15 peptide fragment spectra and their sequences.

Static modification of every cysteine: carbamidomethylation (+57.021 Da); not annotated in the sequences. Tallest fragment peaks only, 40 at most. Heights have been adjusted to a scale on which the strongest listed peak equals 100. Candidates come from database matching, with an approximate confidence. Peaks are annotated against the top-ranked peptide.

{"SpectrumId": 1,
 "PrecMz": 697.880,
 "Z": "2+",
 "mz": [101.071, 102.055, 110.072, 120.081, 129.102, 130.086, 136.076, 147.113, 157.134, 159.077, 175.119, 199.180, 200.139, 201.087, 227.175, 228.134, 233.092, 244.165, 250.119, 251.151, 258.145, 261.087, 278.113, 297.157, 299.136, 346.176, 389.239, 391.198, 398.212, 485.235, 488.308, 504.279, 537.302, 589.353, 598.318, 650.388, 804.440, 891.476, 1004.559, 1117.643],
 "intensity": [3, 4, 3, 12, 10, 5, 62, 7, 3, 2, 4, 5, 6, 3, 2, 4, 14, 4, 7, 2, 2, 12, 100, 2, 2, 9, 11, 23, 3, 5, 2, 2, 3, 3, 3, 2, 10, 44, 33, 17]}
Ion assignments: 147.113 = y1 +K | 389.239 = y3 +LE | 488.308 = y4 +V | 589.353 = y5 +T | 804.440 = y7 +TN | 891.476 = y8 +S | 1004.559 = y9 +L | 1117.643 = y10 +I | 278.113 = b2 +YN | 391.198 = b3 +I | 504.279 = b4 +L | 129.102 = y1-18 | 130.086 = y1-17 | 258.145 = y2-18 | 261.087 = b2-17 | 250.119 = a2 | 199.180 = int(IL-28) | 200.139 = int(NI-28) | 227.175 = int(IL) | 228.134 = int(NI) | 102.055 = Imm-E | 136.076 = Imm-Y
Potential peptides: {"YNILSTNTVLEK": "99%"}
Modifications: none | Calculated mass: 1393.7453 Da | Intensity explained: 82% | Protein: Heterogeneous nuclear ribonucleoprotein U (hnrnpub, Q5RHQ7)

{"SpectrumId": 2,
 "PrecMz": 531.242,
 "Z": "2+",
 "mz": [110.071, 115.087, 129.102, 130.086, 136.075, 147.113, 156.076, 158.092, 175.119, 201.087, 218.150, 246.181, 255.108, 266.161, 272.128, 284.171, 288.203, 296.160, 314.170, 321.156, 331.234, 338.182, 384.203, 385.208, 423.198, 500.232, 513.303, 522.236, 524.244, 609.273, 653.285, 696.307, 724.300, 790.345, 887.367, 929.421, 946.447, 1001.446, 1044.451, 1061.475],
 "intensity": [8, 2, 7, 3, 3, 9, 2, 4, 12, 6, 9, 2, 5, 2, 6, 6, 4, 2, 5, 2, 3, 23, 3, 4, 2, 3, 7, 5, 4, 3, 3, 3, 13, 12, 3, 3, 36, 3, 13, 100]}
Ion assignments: 175.119 = y1 +R | 338.182 = y2 +Y | 524.244 = y4 +GE | 653.285 = y5 +E | 790.345 = y6 +H | 946.447 = y7 +R | 724.300 = b6 | 887.367 = b7 +Y | 158.092 = y1-17 | 321.156 = y2-17 | 929.421 = y7-17 | 255.108 = b2-17 | 696.307 = a6 | 522.236 = p-18^2+ | 1061.475 = p | 110.071 = Imm-H | 136.075 = Imm-Y
Potential peptides: {"DRHEGEYR": "99%"}
Modifications: none | Calculated mass: 1060.4686 Da | Intensity explained: 69% | Protein: Beta-crystallin A2 (cryba2b, Q45FX9)

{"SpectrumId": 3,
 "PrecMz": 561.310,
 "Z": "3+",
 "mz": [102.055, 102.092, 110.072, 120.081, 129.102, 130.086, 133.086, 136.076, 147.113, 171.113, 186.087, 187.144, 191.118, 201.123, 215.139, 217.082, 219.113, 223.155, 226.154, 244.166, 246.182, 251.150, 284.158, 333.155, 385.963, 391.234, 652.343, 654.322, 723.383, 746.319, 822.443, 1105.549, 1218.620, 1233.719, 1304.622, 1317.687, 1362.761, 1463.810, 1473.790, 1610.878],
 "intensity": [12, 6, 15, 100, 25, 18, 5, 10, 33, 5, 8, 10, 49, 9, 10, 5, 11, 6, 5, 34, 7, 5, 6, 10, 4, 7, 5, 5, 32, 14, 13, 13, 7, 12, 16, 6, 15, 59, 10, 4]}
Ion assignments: 147.113 = y1 +K | 246.182 = y2 +V | 1233.719 = y10 | 1362.761 = y11 +E | 1463.810 = y12 +T | 1610.878 = y13 +F | 219.113 = b2 +AF | 129.102 = y1-18 | 130.086 = y1-17 | 191.118 = a2 | 187.144 = int(LT-28) | 215.139 = int(LT) | 102.055 = Imm-E | 120.081 = Imm-F
Potential peptides: {"AFTELTRDIFELVK": "90%"}
Modifications: none | Calculated mass: 1680.9087 Da | Intensity explained: 58%

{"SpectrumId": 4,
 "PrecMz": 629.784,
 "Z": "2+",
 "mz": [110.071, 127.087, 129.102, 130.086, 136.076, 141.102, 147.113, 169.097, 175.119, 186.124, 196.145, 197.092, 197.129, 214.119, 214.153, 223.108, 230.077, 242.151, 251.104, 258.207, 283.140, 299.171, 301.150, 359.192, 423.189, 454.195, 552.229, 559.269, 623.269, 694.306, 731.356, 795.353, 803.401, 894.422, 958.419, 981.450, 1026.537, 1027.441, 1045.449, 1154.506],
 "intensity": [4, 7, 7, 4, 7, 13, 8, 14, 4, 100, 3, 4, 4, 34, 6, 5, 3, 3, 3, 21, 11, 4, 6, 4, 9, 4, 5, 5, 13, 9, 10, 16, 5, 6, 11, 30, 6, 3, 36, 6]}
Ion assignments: 147.113 = y1 +K | 423.189 = y3 +M[Oxidation]E | 552.229 = y4 +E | 623.269 = y5 +A | 694.306 = y6 +A | 795.353 = y7 +T | 958.419 = y8 +Y | 1045.449 = y9 +S | 214.119 = b2 +NV | 301.150 = b3 +S | 129.102 = y1-18 | 130.086 = y1-17 | 359.192 = y3-64 | 559.269 = y5-64 | 731.356 = y7-64 | 894.422 = y8-64 | 981.450 = y9-64 | 1027.441 = y9-18 | 197.092 = b2-17 | 283.140 = b3-18 | 186.124 = a2 | 223.108 = int(SY-28) | 251.104 = int(SY) | 136.076 = Imm-Y
Potential peptides: {"NVSYTAAEM[Oxidation]EK": "99%"}
Modifications: oxidation on M9 | Calculated mass: 1257.5547 Da | Intensity explained: 77% | Protein: Si:dkey-276j7.1 (si:dkey-276j7.1, E7FD23)

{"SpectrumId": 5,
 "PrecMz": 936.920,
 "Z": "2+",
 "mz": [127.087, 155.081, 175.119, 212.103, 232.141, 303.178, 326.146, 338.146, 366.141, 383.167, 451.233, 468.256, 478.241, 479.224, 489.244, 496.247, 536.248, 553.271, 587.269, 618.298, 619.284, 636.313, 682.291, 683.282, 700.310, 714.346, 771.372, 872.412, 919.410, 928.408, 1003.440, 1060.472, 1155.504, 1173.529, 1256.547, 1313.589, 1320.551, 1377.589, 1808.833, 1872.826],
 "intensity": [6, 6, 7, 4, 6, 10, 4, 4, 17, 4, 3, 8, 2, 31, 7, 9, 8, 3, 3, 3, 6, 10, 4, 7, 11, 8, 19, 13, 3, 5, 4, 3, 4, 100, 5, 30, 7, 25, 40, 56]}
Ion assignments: 175.119 = y1 +R | 232.141 = y2 +G | 303.178 = y3 +A | 489.244 = y5 +GE | 714.346 = y7 +PQ | 771.372 = y8 +G | 872.412 = y9 +T | 1173.529 = y12 +PGM[Oxidation] | 587.269 = y12^2+ | 1320.551 = y13 +M[Oxidation] | 1377.589 = y14 +G | 155.081 = b2 +GP | 212.103 = b3 +G | 383.167 = b5 +GN | 496.247 = b6 +I | 553.271 = b7 +G | 700.310 = b8 +M[Oxidation] | 1256.547 = b14 | 1155.504 = y12-18 | 1313.589 = y14-64 | 366.141 = b5-17 | 478.241 = b6-18 | 479.224 = b6-17 | 536.248 = b7-17 | 636.313 = b8-64 | 682.291 = b8-18 | 683.282 = b8-17 | 127.087 = a2 | 468.256 = a6 | 928.408 = p-17^2+ | 1872.826 = p | 326.146 = int(PGGN)
Potential peptides: {"GPGGNIGM[Oxidation]PGM[Oxidation]TGPQGEAGR": "95%"}
Modifications: oxidation on M8 and oxidation on M11 | Calculated mass: 1871.8254 Da | Intensity explained: 87% | Protein: Collagen alpha-2(I) chain isoform X1 (col1a2, Q6IQX2)

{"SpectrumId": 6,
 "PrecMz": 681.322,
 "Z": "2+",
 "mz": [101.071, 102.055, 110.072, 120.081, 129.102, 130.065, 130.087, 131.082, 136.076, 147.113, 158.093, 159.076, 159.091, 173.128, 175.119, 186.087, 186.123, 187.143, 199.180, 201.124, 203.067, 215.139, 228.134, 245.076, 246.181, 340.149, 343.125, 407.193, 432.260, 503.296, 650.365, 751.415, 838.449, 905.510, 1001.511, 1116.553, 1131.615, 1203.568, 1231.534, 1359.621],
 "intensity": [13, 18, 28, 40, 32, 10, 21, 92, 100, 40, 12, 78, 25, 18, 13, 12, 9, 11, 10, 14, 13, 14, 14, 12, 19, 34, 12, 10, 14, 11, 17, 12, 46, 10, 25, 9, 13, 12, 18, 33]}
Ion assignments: 147.113 = y1 +K | 246.181 = y2 +V | 432.260 = y3 +W | 503.296 = y4 +A | 650.365 = y5 +F | 751.415 = y6 +T | 838.449 = y7 +S | 1001.511 = y8 +Y | 1203.568 = y10 +SD | 159.076 = b2 +SA | 129.102 = y1-18 | 130.087 = y1-17 | 343.125 = b4-18 | 131.082 = a2 | 203.067 = int(SD) | 407.193 = int(STFA) | 120.081 = Imm-F | 136.076 = Imm-Y | 159.091 = Imm-W
Potential peptides: {"SASDYSTFAWVK": "99%"}
Modifications: none | Calculated mass: 1360.6299 Da | Intensity explained: 66% | Protein: Inositol polyphosphate 5-phosphatase K isoform X1 (inpp5kb, A0A8M2B261)

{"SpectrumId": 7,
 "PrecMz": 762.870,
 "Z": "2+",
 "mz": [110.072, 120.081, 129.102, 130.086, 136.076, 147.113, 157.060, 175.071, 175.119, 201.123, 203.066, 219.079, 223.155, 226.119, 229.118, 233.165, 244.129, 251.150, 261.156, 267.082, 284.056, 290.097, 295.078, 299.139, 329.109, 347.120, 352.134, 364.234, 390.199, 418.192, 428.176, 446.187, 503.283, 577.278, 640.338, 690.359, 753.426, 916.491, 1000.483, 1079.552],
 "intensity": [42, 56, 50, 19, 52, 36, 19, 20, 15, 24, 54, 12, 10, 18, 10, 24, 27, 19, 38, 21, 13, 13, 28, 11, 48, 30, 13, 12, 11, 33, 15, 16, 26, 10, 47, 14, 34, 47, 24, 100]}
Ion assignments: 147.113 = y1 +K | 261.156 = y2 +N | 390.199 = y3 +E | 503.283 = y4 +L | 640.338 = y5 +H | 753.426 = y6 +L | 916.491 = y7 +Y | 1079.552 = y8 +Y | 203.066 = b2 +SD | 290.097 = b3 +S | 347.120 = b4 +G | 446.187 = b5 +V | 129.102 = y1-18 | 130.086 = y1-17 | 244.129 = y2-17 | 329.109 = b4-18 | 428.176 = b5-18 | 175.071 = a2 | 418.192 = a5 | 223.155 = int(LH-28) | 251.150 = int(LH) | 364.234 = int(LHL) | 577.278 = int(YYLH) | 110.072 = Imm-H | 136.076 = Imm-Y
Potential peptides: {"SDSGVYYLHLENK": "99%"}
Modifications: none | Calculated mass: 1523.7256 Da | Intensity explained: 73% | Protein: Titin isoform X1 (ttn.1, A0AC58GHJ4)

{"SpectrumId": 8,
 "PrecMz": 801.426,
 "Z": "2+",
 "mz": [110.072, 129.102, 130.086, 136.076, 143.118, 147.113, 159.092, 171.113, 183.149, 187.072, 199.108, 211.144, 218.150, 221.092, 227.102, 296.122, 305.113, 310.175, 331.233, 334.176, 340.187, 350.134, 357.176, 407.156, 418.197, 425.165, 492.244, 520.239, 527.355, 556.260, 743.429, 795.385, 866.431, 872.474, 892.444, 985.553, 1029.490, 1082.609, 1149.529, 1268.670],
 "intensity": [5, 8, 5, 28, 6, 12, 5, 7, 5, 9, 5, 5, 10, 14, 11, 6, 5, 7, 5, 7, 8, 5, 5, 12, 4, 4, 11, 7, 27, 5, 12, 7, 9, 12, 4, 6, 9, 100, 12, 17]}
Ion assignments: 147.113 = y1 +K | 218.150 = y2 +A | 331.233 = y3 +L | 527.355 = y5 +PV | 743.429 = y7 +SE | 872.474 = y8 +E | 985.553 = y9 +L | 1082.609 = y10 +P | 1268.670 = y12 +GE | 221.092 = b2 +YG | 334.176 = b3 +I | 520.239 = b5 +GE | 129.102 = y1-18 | 130.086 = y1-17 | 492.244 = a5 | 143.118 = int(GI-28) | 171.113 = int(GI) | 183.149 = int(PL-28) | 187.072 = int(GE) | 199.108 = int(EP-28) | 211.144 = int(PL) | 227.102 = int(EP) | 340.187 = int(EPL) | 357.176 = int(GIGE) | 556.260 = int(PLESE) | 136.076 = Imm-Y
Potential peptides: {"YGIGEPLESEPVLAK": "99%"}
Modifications: none | Calculated mass: 1600.8348 Da | Intensity explained: 78% | Protein: Titin isoform X1 (ttn.2, A0AC58GHF7)

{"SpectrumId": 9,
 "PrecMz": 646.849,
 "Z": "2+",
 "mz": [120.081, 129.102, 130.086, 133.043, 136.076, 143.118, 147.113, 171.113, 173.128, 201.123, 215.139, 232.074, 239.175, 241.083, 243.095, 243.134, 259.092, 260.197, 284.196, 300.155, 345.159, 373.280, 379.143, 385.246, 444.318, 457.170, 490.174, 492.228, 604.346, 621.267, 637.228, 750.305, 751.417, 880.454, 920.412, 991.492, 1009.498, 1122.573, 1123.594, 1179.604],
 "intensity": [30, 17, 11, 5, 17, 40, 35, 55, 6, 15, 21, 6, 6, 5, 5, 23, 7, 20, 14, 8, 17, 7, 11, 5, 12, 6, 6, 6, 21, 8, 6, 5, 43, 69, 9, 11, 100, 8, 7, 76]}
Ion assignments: 147.113 = y1 +K | 260.197 = y2 +L | 373.280 = y3 +L | 444.318 = y4 +A | 604.346 = y5 +C | 751.417 = y6 +F | 880.454 = y7 +E | 1009.498 = y8 +E | 1122.573 = y9 +I | 1179.604 = y10 +G | 171.113 = b2 +IG | 284.196 = b3 +I | 920.412 = b8 | 129.102 = y1-18 | 130.086 = y1-17 | 991.492 = y8-18 | 143.118 = a2 | 215.139 = int(IE-28) | 232.074 = int(CA) | 241.083 = int(EE-18) | 243.134 = int(IE) | 259.092 = int(EE) | 300.155 = int(GIE) | 345.159 = int(CAL) | 379.143 = int(FCA) | 492.228 = int(FCAL) | 120.081 = Imm-F | 133.043 = Imm-C(cam)
Potential peptides: {"IGIEEFCALLK": "99%"}
Modifications: only the fixed ones | Calculated mass: 1291.6846 Da | Intensity explained: 88% | Protein: Parvalbumin (pvalb5, Q804V9)

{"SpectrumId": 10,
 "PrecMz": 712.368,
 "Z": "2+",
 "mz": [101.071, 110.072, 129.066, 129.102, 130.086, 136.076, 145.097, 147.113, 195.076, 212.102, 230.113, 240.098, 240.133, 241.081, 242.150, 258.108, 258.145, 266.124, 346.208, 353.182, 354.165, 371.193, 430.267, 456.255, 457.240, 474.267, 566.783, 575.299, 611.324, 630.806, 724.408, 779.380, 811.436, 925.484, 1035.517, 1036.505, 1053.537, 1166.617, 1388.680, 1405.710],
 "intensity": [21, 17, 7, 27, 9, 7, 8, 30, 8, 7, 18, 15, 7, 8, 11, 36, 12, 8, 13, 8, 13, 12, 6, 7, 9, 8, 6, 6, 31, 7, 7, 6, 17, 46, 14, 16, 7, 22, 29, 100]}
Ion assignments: 147.113 = y1 +K | 346.208 = y3 +AQ | 474.267 = y4 +Q | 611.324 = y5 +H | 724.408 = y6 +L | 811.436 = y7 +S | 925.484 = y8 +N | 1053.537 = y9 +Q | 1166.617 = y10 +L | 258.108 = b2 +QE | 371.193 = b3 +L | 129.102 = y1-18 | 130.086 = y1-17 | 258.145 = y2-17 | 456.255 = y4-18 | 457.240 = y4-17 | 575.299 = y10-17^2+ | 240.098 = b2-18 | 241.081 = b2-17 | 353.182 = b3-18 | 354.165 = b3-17 | 630.806 = b11-17^2+ | 101.071 = a1 | 230.113 = a2 | 242.150 = int(LQ) | 266.124 = int(HQ) | 110.072 = Imm-H
Potential peptides: {"QELQNSLHQAQK": "99%"}
Modifications: none | Calculated mass: 1422.7215 Da | Intensity explained: 66% | Protein: Fibulin-7 (LOC100330861, A0A8M1RE66)

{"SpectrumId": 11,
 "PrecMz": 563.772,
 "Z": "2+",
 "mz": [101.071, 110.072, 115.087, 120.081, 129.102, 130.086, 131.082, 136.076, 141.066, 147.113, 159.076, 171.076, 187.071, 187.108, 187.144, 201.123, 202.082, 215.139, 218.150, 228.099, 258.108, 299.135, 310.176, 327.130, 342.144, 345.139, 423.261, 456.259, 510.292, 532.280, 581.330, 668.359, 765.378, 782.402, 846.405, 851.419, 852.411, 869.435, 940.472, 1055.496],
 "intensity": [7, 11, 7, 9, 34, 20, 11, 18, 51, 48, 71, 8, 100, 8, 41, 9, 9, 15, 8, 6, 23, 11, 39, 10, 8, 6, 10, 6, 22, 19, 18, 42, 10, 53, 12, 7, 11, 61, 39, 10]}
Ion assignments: 147.113 = y1 +K | 310.176 = y2 +Y | 423.261 = y3 +L | 510.292 = y4 +S | 581.330 = y5 +A | 668.359 = y6 +S | 782.402 = y7 +N | 869.435 = y8 +S | 940.472 = y9 +A | 1055.496 = y10 +D | 187.071 = b2 +AD | 258.108 = b3 +A | 345.139 = b4 +S | 129.102 = y1-18 | 130.086 = y1-17 | 765.378 = y7-17 | 851.419 = y8-18 | 852.411 = y8-17 | 327.130 = b4-18 | 159.076 = a2 | 201.123 = int(SL) | 202.082 = int(SN) | 136.076 = Imm-Y
Potential peptides: {"ADASNSASLYK": "99%"}
Modifications: none | Calculated mass: 1125.5302 Da | Intensity explained: 74% | Protein: Macrophage-capping protein (capgb, A0A8M9PW43)

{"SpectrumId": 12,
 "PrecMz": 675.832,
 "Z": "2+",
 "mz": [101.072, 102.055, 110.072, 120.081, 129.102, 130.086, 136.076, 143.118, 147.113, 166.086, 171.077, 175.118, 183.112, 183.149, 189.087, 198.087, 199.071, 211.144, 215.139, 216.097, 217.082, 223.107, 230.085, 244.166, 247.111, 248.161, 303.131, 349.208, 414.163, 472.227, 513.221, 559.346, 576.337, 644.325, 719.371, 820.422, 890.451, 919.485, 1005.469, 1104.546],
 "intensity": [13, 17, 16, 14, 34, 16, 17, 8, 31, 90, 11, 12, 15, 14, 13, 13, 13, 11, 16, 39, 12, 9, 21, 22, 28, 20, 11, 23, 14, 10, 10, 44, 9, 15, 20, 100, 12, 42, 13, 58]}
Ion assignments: 147.113 = y1 +K | 248.161 = y2 +T | 349.208 = y3 +T | 559.346 = y5 +PI | 719.371 = y6 +C | 820.422 = y7 +T | 919.485 = y8 +V | 217.082 = b2 +ES | 129.102 = y1-18 | 130.086 = y1-17 | 199.071 = b2-18 | 414.163 = b4-18 | 102.055 = a1 | 189.087 = a2 | 183.149 = int(PI-28) | 198.087 = int(SQ-18) | 211.144 = int(PI) | 215.139 = int(IT) | 216.097 = int(SQ) | 303.131 = int(SSQ) | 101.072 = Imm-Q
Potential peptides: {"ESSQVTCPITTK": "99%"}
Modifications: only the fixed ones | Calculated mass: 1349.6497 Da | Intensity explained: 57% | Protein: DNA helicase (atrx, A0A8M9QKH6)

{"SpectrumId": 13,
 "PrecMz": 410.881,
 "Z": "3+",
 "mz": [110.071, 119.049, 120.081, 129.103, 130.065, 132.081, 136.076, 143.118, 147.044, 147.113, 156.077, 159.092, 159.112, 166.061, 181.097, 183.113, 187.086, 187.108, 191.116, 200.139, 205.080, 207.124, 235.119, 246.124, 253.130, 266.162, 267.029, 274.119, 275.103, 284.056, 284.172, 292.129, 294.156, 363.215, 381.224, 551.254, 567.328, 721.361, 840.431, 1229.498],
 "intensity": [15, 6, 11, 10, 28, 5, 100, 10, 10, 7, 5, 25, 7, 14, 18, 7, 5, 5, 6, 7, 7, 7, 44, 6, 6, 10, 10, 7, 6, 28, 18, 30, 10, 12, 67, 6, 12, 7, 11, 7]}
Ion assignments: 147.113 = y1 +K | 284.172 = y2 +H | 381.224 = y3 +P | 191.116 = y3^2+ | 567.328 = y5 +SV | 840.431 = y7 +SW | 292.129 = b2 +YQ | 129.103 = y1-18 | 266.162 = y2-18 | 363.215 = y3-18 | 274.119 = b2-18 | 275.103 = b2-17 | 159.112 = int(VS-28) | 187.108 = int(VS) | 207.124 = int(PH-28) | 235.119 = int(PH) | 110.071 = Imm-H | 136.076 = Imm-Y | 159.092 = Imm-W
Potential peptides: {"YQVSWSVPHK": "99%"}
Modifications: none | Calculated mass: 1229.6193 Da | Intensity explained: 65% | Protein: Translocon-associated protein subunit delta (ssr4, Q6IQ57)

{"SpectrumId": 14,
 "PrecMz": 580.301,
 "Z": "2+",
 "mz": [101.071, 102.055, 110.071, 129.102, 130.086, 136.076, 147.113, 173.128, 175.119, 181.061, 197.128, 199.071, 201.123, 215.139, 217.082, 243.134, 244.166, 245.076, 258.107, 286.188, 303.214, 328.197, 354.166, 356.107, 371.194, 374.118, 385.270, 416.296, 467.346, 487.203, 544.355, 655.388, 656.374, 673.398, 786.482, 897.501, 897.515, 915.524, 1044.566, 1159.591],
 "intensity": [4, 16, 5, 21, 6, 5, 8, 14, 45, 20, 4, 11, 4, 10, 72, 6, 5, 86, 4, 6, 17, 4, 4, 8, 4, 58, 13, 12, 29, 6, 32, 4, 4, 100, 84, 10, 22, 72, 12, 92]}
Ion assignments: 175.119 = y1 +R | 303.214 = y2 +K | 416.296 = y3 +I | 544.355 = y4 +Q | 673.398 = y5 +E | 786.482 = y6 +I | 915.524 = y7 +E | 1044.566 = y8 +E | 245.076 = b2 +DE | 374.118 = b3 +E | 487.203 = b4 +I | 286.188 = y2-17 | 655.388 = y5-18 | 656.374 = y5-17 | 328.197 = y5-18^2+ | 897.515 = y7-18 | 356.107 = b3-18 | 217.082 = a2 | 1159.591 = p | 215.139 = int(EI-28) | 243.134 = int(EI) | 258.107 = int(EQ) | 371.194 = int(IEQ) | 101.071 = Imm-Q | 102.055 = Imm-E
Potential peptides: {"DEEIEQIKR": "99%"}
Modifications: none | Calculated mass: 1158.5881 Da | Intensity explained: 83%

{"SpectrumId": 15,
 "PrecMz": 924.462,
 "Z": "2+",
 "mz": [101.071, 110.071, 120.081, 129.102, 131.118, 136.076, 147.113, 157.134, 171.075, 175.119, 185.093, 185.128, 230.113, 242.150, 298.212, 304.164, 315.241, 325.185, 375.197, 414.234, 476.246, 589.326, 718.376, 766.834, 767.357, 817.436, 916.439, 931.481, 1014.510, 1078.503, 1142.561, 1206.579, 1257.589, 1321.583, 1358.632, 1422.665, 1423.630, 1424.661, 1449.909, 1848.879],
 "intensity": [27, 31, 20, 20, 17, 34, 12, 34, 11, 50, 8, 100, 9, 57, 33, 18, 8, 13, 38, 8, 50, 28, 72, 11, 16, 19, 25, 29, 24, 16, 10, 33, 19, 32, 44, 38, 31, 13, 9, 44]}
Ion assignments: 175.119 = y1 +R | 304.164 = y2 +E | 375.197 = y3 +A | 476.246 = y4 +T | 589.326 = y5 +L | 718.376 = y6 +E | 817.436 = y7 +V | 931.481 = y8 +N | 1078.503 = y9 +M[Oxidation] | 1206.579 = y10 +Q | 1321.583 = y11 +D | 1422.665 = y12 +T | 185.128 = b2 +AL | 298.212 = b3 +L | 767.357 = y13-17^2+ | 157.134 = a2 | 230.113 = int(QT) | 242.150 = int(LQ) | 101.071 = Imm-Q
Potential peptides: {"ALLQTDQM[Oxidation]NVELTAER": "99%"}
Modifications: oxidation on M8 | Calculated mass: 1846.9095 Da | Intensity explained: 63%

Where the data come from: The material is from Danio rerio. Cleavage enzyme: trypsin. Measurements were performed with Q Exactive as the instrument. Where isotope peaks gave a fragment's charge, it was converted to its singly charged m/z.